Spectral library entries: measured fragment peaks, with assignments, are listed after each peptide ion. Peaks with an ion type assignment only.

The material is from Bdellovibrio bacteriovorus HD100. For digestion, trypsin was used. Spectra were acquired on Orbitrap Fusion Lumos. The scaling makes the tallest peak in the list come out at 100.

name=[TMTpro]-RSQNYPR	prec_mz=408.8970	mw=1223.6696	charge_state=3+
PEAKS
* (764.369 95) y6
* (747.340 13) y6-NH3
* (677.335 26) y5
* (660.311 32) y5-NH3
* (549.277 96) y4
* (477.261 41) b5 2+
* (435.234 32) y3
* (395.728 100) b4 2+
* (338.706 11) b3 2+
* (305.215 13) intact tag
* (272.171 71) y2
* (255.145 93) y2-NH3
* (231.161 10) b1 2+
* (175.119 54) y1
* (158.092 25) y1-NH3
* (136.075 49) imm. Y
* (112.087 28) imm. R-NH3
//
Match confidence: confident

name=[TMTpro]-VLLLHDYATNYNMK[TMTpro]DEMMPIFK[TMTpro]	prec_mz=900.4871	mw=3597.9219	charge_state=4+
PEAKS
* (1200.640 6) b15 2+
* (1078.076 5) y12 2+
* (996.527 6) y11 2+
* (995.625 9) b6
* (939.558 9) y5
* (887.464 8) b17 3+
* (843.783 12) b16 3+
* (808.524 70) y4
* (804.443 10) b11 2+
* (743.534 48) b4
* (722.909 10) b10 2+
* (711.471 7) y3
* (665.891 6) b9 2+
* (656.883 16) b9-H2O 2+
* (630.451 43) b3
* (615.363 30) b8 2+
* (598.388 45) y2
* (579.846 24) b7 2+
* (517.367 17) b2
* (498.313 100) b6 2+
* (451.320 38) y1
* (440.800 14) b5 2+
* (404.766 11) y4 2+
* (404.282 12) b1
* (376.287 6) a1
* (366.177 5) int LHD
* (305.216 6) intact tag
* (253.093 12) int HD
* (211.144 6) int PI
* (110.071 21) imm. H
//
Match confidence: confident

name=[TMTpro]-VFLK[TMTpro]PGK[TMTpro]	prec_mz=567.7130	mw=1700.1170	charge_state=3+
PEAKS
* (1096.741 4) b4
* (1037.691 5) y4
* (693.462 10) int FLK[TMTpro]
* (664.434 19) b3
* (649.428 16) y6 2+
* (636.439 5) a3
* (605.393 100) y3
* (551.351 20) b2
* (548.872 24) b4 2+
* (519.352 9) y4 2+
* (508.343 7) y2
* (451.319 10) y1
* (404.282 32) b1
* (376.288 13) a1
* (305.214 18) intact tag
//
Match confidence: confident

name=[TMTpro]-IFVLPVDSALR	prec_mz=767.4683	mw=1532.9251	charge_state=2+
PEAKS
* (1246.740 3) b9
* (1175.707 2) b8
* (1116.639 55) y10
* (1088.664 8) b7
* (973.640 3) b6
* (969.571 16) y9
* (870.503 19) y8
* (853.477 3) y8-NH3
* (777.519 50) b4
* (758.464 4) prec-H2O 2+
* (757.419 29) y7
* (749.524 2) a4
* (740.392 9) y7-NH3
* (664.435 41) b3
* (636.440 6) a3
* (583.306 4) int PVDSAL
* (565.367 28) b2
* (561.298 5) y5
* (544.272 4) y5-NH3
* (537.372 3) a2
* (470.224 4) int PVDSA
* (446.272 100) y4
* (429.247 3) y4-NH3
* (428.261 3) y4-H2O
* (418.298 47) b1
* (399.187 4) int PVDS
* (390.304 21) a1
* (387.187 2) int DSAL
* (359.240 3) y3
* (342.212 2) y3-NH3
* (312.155 11) int PVD
* (305.214 17) intact tag
* (288.203 3) y2
* (271.176 6) y2-NH3
//
Match confidence: confident

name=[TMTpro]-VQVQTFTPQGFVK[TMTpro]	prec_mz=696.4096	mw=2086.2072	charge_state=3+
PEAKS
* (1108.629 15) b7
* (979.587 50) y6
* (842.505 27) b5-H2O
* (759.467 49) b4
* (754.477 73) y4
* (631.410 55) b3
* (550.388 52) y2
* (532.341 80) b2
* (490.298 24) y6 2+
* (451.320 100) y1
* (404.283 33) b1
* (305.214 25) intact tag
* (283.139 33) int PQG
//
Match confidence: confident